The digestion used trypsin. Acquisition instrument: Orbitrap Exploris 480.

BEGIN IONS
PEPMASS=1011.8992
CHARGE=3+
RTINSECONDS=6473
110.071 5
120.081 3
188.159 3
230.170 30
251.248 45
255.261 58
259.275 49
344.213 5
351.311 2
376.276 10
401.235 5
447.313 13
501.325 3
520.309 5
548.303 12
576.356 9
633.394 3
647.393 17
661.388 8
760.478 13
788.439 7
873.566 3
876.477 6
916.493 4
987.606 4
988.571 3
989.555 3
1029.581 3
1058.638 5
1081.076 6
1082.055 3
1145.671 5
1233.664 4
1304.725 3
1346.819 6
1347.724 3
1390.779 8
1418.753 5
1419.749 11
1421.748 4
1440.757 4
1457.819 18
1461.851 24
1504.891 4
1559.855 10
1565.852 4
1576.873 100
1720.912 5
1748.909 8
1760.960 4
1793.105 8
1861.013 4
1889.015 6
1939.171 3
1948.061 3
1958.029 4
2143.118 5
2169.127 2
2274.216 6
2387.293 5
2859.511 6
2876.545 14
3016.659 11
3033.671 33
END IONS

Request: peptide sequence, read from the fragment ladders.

The precursor ion at m/z 1011.8992 carries charge 3+, so its neutral mass is 3032.676 Da.

The y-ion series, read from the C-terminus, with a start of 19.018 (water plus a proton):
y1 376.276: +357.258 = K(+229.16)
y2 447.313: +71.037 = A
y3 576.356: +129.043 = E
y4 647.393: +71.037 = A
y5 760.478: +113.085 = L/I
y6 873.566: +113.088 = L/I
y7 987.606: +114.040 = N
y8 1058.638: +71.032 = A
y9 1145.671: +87.033 = S
y 1457.819: +312.148 = a gap, not read here
Between the last y ion and the whole peptide (MH+): 1575.86 = a gap, not read here

From a start of one proton (1.007), the b ions read from the N-terminal end:
b1 344.213: +343.206 = N with the terminal +229.16
b2 401.235: +57.022 = G
b3 548.303: +147.068 = F
b4 661.388: +113.085 = L/I
b6 876.477: +215.089 = a mass that would fit N + T, or Q + S
b7 989.555: +113.078 = L/I
b8 1346.819: +357.264 = K(+229.16)
b9 1461.851: +115.032 = D
b10 1576.873: +115.022 = D
b12 1760.960: +184.087 = a mass that would fit P + S
b13 1889.015: +128.055 = Q
b 2274.216: +385.201 = a gap, not read here
b 2387.293: +113.077 = L/I

What the steps support is [+229.1629]-NGFL<gap 215.089>LK[+229.1629]DD<gap 184.087>QSANLLAEAK[+229.1629]; they leave the rest open. I and L are not distinguished.

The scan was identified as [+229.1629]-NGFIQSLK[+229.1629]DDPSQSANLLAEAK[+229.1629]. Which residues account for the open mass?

Gap 215.089 -> QS (215.091)
Gap 184.087 -> PS (184.085)
Peptide mass: 3032.675 Da (calculated).

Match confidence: 0.99
Marked peaks: Imm-F at 120.081, whole tag at 230.170, b1 at 344.213, y1 at 376.276, b2 at 401.235, y2 at 447.313, a3 at 520.309, b3 at 548.303, y3 at 576.356, a4 at 633.394, y4 at 647.393, b4 at 661.388, y5 at 760.478, y6 at 873.566, b6 at 876.477, y7 at 987.606, b7 at 989.555, y8 at 1058.638, b16^2 at 1081.076, y9 at 1145.671, b8 at 1346.819, y12 at 1457.819, b9 at 1461.851, b10-17 at 1559.855, b10 at 1576.873, b12 at 1760.960, a13 at 1861.013, b13 at 1889.015, b14-18 at 1958.029, b16-18 at 2143.118, b17 at 2274.216, b18 at 2387.293, prec at 3033.671